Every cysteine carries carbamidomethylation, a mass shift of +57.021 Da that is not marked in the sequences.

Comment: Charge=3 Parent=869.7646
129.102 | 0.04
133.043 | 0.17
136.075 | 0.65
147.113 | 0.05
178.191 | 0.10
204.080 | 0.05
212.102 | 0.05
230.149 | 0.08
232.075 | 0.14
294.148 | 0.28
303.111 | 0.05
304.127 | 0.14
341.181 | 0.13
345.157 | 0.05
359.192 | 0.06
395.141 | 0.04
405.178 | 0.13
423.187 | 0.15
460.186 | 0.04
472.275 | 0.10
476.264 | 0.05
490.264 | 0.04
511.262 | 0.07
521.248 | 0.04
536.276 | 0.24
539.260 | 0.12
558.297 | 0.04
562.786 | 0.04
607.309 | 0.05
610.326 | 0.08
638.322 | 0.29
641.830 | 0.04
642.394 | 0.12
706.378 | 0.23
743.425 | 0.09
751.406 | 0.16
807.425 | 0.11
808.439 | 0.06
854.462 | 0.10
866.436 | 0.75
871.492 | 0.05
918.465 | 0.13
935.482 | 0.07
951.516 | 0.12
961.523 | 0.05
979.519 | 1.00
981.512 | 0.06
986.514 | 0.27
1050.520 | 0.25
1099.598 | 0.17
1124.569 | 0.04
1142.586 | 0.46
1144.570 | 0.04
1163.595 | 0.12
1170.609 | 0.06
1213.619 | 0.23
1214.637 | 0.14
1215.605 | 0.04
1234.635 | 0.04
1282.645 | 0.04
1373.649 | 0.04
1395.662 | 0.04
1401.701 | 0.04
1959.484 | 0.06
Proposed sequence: AATTGHVIDIYACALDQTGLLEM[+15.9949]K [0.99]
Elemental formula: C112H183N29O38S2
Mass error: -0.0 ppm
Share of listed intensity explained: 84%
Backbone bonds with an ion: 17 of 23
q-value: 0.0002
Residues the ladder does not order: A1-H6, G19-L20
Identified fragments: {"b10": 979.52, "b9": 866.44, "immonium Y": 136.08, "b11": 1142.59, "b7": 638.32, "y2": 294.15, "y9-CH4SO": 986.51, "y9": 1050.52, "y4": 536.28, "y6": 706.38, "b12": 1213.62, "y10-CH4SO": 1099.60, "immonium C(cam)": 133.04, "b8": 751.41, "y3": 423.19, "AC internal": 232.08, "y3-H2O": 405.18, "y8-NH3": 918.47, "b6": 539.26, "y10": 1163.60, "y7": 807.43, "y4-CH4SO": 472.28, "y7-CH4SO": 743.43, "a7": 610.33, "y2-CH4SO": 230.15, "y8": 935.48, "a6": 511.26, "y3-CH4SO": 359.19, "AC-CO internal": 204.08, "b10-H2O": 961.52, "y8-CH4SO": 871.49, "CAL internal": 345.16, "b12²⁺": 607.31, "y3²⁺": 212.10, "y1": 147.11, "ACA internal": 303.11, "y1-H2O": 129.10, "b10²⁺": 490.26, "CALD internal": 460.19, "y13-CH4SO": 1401.70, "y11": 1234.64, "b11-H2O²⁺": 562.79, "b13": 1373.65, "b6-H2O": 521.25, "b11-H2O": 1124.57}

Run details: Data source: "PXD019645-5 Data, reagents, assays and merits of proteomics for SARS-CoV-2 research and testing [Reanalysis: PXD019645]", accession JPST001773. The proteins were cleaved with trypsin. Instrument | Orbitrap Fusion Lumos.